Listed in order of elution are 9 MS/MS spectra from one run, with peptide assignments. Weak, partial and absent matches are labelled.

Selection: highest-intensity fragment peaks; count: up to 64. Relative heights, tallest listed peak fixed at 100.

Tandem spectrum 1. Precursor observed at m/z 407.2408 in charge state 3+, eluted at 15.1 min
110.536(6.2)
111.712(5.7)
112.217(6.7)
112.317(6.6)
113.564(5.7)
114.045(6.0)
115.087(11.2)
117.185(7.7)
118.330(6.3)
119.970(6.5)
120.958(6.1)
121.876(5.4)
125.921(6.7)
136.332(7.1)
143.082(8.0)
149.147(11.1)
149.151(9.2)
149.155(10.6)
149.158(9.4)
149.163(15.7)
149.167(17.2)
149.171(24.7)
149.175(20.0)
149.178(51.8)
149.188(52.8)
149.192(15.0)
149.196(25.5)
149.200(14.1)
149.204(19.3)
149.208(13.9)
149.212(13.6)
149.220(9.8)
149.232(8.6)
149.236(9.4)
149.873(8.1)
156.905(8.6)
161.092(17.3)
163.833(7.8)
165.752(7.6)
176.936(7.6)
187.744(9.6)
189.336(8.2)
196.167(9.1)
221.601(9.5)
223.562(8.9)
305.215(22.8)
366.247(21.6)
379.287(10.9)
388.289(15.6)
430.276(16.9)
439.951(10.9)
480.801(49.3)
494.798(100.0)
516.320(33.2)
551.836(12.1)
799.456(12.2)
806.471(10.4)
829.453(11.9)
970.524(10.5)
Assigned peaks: 161.092 is y2, 366.247 is b4^2+, 430.276 is b5^2+, 494.798 is b6^2+, 143.082 is y2-H2O, 305.215 is intact tag
Proposed sequence: K[TMTpro]AARQEAAA
How sure: uncertain, 50%
Also possible: [TMTpro]-KAARQEAAA (outside chance, 10%); something unlisted (uncertain, 40%)
Precursor neutral mass: 1218.701 Da

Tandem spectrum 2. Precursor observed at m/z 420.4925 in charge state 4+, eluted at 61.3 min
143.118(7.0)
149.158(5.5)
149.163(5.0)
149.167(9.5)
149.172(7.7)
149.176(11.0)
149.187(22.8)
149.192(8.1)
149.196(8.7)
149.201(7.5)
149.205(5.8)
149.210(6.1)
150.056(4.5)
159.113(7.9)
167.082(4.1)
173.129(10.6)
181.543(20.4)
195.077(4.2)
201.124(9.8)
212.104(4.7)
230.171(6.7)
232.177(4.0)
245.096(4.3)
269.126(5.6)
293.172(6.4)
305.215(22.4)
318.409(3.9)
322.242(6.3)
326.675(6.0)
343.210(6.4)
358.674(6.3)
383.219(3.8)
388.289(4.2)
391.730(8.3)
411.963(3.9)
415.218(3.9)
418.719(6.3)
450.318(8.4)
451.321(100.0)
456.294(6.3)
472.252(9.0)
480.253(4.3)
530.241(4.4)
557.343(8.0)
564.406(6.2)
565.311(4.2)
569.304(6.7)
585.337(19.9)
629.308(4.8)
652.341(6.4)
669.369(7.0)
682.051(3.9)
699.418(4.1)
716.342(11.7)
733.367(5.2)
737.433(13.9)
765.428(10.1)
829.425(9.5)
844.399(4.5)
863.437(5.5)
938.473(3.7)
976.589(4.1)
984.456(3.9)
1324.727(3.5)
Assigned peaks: 451.321 is y1, 564.406 is y2, 201.124 is b2, 456.294 is b4, 585.337 is b5, 293.172 is b5^2+, 829.425 is b7, 415.218 is b7^2+, 765.428 is b7-CH4SO, 173.129 is a2, 557.343 is a5, 343.210 is int(SVR), 472.252 is int(SVRE), 530.241 is int(REPM[Oxidation]), 305.215 is intact tag
Proposed sequence: ISVREPM[Oxidation]QTGIK[TMTpro]
How sure: secure, 98%
Mods: oxidation on M7 and a TMTpro tag on K12
Taxon: Mus musculus
Precursor neutral mass: 1677.941 Da
Stretches of unproven order: I1-S2, V3-R4, P6-M7, Q8-G10

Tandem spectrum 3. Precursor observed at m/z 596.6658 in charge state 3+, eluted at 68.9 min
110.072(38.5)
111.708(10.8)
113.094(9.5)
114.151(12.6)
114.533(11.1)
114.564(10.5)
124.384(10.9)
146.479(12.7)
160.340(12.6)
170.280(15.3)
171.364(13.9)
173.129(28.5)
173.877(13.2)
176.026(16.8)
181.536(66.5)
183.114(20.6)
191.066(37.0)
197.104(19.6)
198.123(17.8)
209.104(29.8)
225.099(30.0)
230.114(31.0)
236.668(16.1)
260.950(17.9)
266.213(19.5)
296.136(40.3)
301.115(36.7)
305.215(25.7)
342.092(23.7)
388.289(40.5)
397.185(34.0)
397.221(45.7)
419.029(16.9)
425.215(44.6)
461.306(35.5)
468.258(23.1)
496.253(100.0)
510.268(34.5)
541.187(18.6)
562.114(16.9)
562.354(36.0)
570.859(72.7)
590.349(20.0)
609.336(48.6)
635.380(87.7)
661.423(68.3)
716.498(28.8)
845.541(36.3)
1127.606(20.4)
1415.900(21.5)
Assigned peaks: 191.066 is y2, 425.215 is b4, 496.253 is b5, 609.336 is b6, 570.859 is b8^2+, 635.380 is b9^2+, 301.115 is y3-H2O, 183.114 is b2-H2O, 173.129 is a2, 397.221 is a4, 468.258 is a5, 296.136 is int(SHA), 397.185 is int(TSHA), 661.423 is int(VK[TMTpro]E), 716.498 is int(AIVK[TMTpro]), 110.072 is imm(H), 305.215 is intact tag
Proposed sequence: VTSHAIVK[TMTpro]EVTQGD
How sure: probable, 90%
Mods: a TMTpro tag on K8
Taxon: Mus musculus
Precursor neutral mass: 1786.976 Da
Stretches of unproven order: V1-H4, V7-K8, V10-Q12, G13-D14

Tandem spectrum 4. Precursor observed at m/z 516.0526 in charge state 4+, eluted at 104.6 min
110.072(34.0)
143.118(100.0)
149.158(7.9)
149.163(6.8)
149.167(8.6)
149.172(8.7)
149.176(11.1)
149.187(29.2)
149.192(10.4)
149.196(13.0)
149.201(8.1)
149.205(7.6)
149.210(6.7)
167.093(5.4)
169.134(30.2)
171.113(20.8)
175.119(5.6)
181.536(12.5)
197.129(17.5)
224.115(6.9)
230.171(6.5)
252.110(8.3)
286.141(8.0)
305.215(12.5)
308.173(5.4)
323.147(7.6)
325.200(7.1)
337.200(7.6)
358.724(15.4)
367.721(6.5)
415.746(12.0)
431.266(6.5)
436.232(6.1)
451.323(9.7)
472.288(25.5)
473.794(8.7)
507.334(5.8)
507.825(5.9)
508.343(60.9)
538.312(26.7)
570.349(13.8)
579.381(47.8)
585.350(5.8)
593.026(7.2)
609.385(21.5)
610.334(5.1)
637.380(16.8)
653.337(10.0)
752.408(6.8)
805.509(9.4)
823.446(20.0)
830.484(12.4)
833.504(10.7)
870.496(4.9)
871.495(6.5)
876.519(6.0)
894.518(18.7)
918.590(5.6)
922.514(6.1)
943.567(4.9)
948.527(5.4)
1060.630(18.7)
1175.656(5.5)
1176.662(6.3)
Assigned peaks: 451.323 is y1, 508.343 is y2, 579.381 is y3, 358.724 is y4^2+, 830.484 is y6, 415.746 is y6^2+, 943.567 is y7, 472.288 is y7^2+, 570.349 is y9^2+, 171.113 is b2, 286.141 is b3, 610.334 is b6, 823.446 is b8, 922.514 is b9, 143.118 is a2, 894.518 is a9, 169.134 is int(VP-CO), 197.129 is int(VP), 252.110 is int(GGH), 323.147 is int(GGHA), 325.200 is int(PAR), 538.312 is int(PARVN), 637.380 is int(PARVNV), 110.072 is imm(H), 305.215 is intact tag
Proposed sequence: GLDPARVNVPVIGGHAGK[TMTpro]
How sure: secure, 99%
Mods: a TMTpro tag on K18
Taxon: Mus musculus
Precursor neutral mass: 2060.181 Da
Stretches of unproven order: G1-L2, P4-R6, V7-N8, P10-V11

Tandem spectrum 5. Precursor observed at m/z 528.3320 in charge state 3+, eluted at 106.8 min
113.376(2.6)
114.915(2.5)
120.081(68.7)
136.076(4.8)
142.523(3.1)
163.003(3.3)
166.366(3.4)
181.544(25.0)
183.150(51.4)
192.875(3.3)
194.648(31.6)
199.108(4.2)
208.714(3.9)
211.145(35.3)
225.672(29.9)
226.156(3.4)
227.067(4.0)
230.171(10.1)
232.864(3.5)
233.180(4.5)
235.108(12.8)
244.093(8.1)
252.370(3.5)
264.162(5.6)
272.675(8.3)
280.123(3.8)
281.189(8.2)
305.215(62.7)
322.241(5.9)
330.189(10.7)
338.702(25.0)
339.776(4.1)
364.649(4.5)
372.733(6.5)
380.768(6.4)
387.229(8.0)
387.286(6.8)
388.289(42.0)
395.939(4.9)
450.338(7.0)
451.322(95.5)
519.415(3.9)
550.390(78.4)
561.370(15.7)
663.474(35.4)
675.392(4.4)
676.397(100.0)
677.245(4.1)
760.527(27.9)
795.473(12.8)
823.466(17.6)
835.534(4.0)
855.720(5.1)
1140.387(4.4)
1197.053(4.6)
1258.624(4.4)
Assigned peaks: 451.322 is y1, 550.390 is y2, 663.474 is y3, 760.527 is y4, 380.768 is y4^2+, 561.370 is b2, 281.189 is b2^2+, 676.397 is b3, 338.702 is b3^2+, 823.466 is b4, 272.675 is b2-NH3^2+, 330.189 is b3-NH3^2+, 795.473 is a4, 183.150 is int(PL-CO), 211.145 is int(PL), 244.093 is int(QD), 120.081 is imm(F), 305.215 is intact tag
Proposed sequence: K[TMTpro]QDFPLVK[TMTpro]
How sure: probable, 85%
Also possible: something unlisted (outside chance, 15%)
Mods: a TMTpro tag on K1 and a TMTpro tag on K8
Taxon: Mus musculus
Precursor neutral mass: 1581.974 Da
Stretches of unproven order: K1-Q2

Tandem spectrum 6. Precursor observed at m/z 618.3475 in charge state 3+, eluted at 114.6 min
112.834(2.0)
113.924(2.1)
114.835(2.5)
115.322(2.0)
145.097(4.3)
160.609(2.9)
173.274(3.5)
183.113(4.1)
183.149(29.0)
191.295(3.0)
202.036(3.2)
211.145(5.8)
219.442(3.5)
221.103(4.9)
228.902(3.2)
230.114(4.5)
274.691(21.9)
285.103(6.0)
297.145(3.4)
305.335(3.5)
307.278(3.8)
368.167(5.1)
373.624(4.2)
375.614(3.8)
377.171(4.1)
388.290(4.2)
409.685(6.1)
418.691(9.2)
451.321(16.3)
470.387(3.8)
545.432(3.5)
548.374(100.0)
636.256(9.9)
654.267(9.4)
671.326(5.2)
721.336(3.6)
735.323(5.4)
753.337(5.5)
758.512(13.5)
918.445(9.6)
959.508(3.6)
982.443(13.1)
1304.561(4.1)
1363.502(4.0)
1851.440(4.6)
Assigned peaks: 451.321 is y1, 548.374 is y2, 274.691 is y2^2+, 758.512 is y4, 285.103 is b2, 654.267 is b7, 753.337 is b8, 377.171 is b8^2+, 982.443 is b11, 221.103 is b2-CH4SO, 636.256 is b7-H2O, 735.323 is b8-H2O, 368.167 is b8-H2O^2+, 418.691 is b9-H2O^2+, 918.445 is b11-CH4SO, 183.149 is int(LP-CO), 211.145 is int(LP), 230.114 is int(TAG)
Proposed sequence: M[Oxidation]HGGGPTVTAGLPLPK[TMTpro]
How sure: probable, 90%
Mods: oxidation on M1 and a TMTpro tag on K16
Taxon: Mus musculus
Precursor neutral mass: 1852.021 Da
Stretches of unproven order: M1-H2, G3-T7, T9-G11, P13-L14

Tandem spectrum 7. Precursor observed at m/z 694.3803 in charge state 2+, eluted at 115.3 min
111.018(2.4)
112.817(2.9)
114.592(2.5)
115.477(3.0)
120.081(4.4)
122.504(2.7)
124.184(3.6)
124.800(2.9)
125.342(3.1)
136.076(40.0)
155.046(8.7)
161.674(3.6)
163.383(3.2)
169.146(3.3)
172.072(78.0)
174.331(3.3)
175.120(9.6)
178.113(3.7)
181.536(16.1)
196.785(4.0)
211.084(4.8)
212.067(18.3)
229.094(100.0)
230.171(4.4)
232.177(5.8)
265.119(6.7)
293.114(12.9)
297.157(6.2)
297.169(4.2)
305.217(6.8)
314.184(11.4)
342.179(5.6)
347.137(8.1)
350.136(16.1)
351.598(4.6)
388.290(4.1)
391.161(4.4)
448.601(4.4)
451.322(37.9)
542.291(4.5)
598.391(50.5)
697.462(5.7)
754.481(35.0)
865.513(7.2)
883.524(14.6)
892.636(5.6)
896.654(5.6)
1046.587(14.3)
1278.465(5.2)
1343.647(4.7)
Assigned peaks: 451.322 is y1, 598.391 is y2, 697.462 is y3, 754.481 is y4, 883.524 is y5, 1046.587 is y6, 172.072 is b2, 229.094 is b3, 342.179 is b4, 865.513 is y5-H2O, 155.046 is b2-NH3, 211.084 is b3-H2O, 212.067 is b3-NH3, 314.184 is a4, 265.119 is int(YE-CO), 293.114 is int(YE), 350.136 is int(YEG), 120.081 is imm(F), 136.076 is imm(Y), 305.217 is intact tag
Proposed sequence: NGGIYEGVFK[TMTpro]
How sure: secure, 99%
Mods: a TMTpro tag on K10
Taxon: Mus musculus
Precursor neutral mass: 1386.746 Da
Stretches of unproven order: N1-G2

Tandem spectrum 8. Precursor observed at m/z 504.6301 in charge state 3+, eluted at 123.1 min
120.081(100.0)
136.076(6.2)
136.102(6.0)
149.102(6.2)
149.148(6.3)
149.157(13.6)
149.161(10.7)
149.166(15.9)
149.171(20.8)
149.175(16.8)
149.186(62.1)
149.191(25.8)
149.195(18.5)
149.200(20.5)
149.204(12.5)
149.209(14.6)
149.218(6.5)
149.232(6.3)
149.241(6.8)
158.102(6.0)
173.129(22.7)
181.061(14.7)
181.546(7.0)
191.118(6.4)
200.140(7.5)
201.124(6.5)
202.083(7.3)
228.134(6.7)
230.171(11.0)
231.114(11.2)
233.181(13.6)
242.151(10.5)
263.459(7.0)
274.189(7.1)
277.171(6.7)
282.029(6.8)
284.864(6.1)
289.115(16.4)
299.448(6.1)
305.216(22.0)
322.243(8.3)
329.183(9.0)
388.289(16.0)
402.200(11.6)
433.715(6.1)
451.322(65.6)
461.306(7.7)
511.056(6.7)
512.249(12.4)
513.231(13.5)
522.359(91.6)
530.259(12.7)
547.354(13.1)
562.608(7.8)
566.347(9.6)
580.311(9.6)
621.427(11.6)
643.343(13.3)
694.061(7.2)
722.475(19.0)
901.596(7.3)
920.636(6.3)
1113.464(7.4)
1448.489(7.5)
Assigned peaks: 451.322 is y1, 522.359 is y2, 621.427 is y3, 722.475 is y4, 242.151 is b2, 329.183 is b3, 530.259 is b5, 643.343 is b6, 512.249 is b5-H2O, 513.231 is b5-NH3, 289.115 is int(SSN), 402.200 is int(SSNI), 120.081 is imm(F), 305.216 is intact tag
Proposed sequence: LQSSNIFTVAK[TMTpro]
How sure: secure, 99%
Mods: a TMTpro tag on K11
Taxon: Mus musculus
Precursor neutral mass: 1510.868 Da
Stretches of unproven order: L1-Q2, S4-N5

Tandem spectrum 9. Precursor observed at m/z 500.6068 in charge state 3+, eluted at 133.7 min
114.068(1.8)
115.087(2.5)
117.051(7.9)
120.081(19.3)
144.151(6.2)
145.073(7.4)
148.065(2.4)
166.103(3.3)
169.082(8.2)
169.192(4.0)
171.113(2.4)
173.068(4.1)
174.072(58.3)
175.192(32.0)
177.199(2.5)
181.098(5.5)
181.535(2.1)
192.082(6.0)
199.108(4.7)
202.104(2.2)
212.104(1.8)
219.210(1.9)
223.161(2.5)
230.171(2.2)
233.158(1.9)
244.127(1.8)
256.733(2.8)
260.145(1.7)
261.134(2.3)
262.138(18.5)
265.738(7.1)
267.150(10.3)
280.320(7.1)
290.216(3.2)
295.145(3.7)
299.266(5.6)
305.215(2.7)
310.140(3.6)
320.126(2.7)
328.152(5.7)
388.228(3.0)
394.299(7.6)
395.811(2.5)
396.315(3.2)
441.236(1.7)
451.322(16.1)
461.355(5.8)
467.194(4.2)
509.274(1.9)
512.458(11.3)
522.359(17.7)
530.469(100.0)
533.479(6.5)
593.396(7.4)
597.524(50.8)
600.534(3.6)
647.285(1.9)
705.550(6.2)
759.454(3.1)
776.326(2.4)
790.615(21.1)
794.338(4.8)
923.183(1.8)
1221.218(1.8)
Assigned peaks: 451.322 is y1, 522.359 is y2, 593.396 is y3, 295.145 is b2, 467.194 is b4, 794.338 is b7, 647.285 is b6-H2O, 776.326 is b7-H2O, 267.150 is a2, 120.081 is imm(F), 305.215 is intact tag
Proposed sequence: FFGDPTELAAK[TMTpro]
How sure: probable, 90%
Mods: a TMTpro tag on K11
Taxon: Mus musculus
Precursor neutral mass: 1498.799 Da
Stretches of unproven order: G3-D4, P5-E7

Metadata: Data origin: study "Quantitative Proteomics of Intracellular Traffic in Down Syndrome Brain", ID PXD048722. Sample source (organism): Mus musculus. Experimental condition: strain: Ts65Dn x B6C3F1 offspring; material: cerebral cortex synaptic fraction; extract: Triton-insoluble synaptic fraction. Protein digestion was performed with trypsin. Measurements were performed with Orbitrap Fusion as the instrument.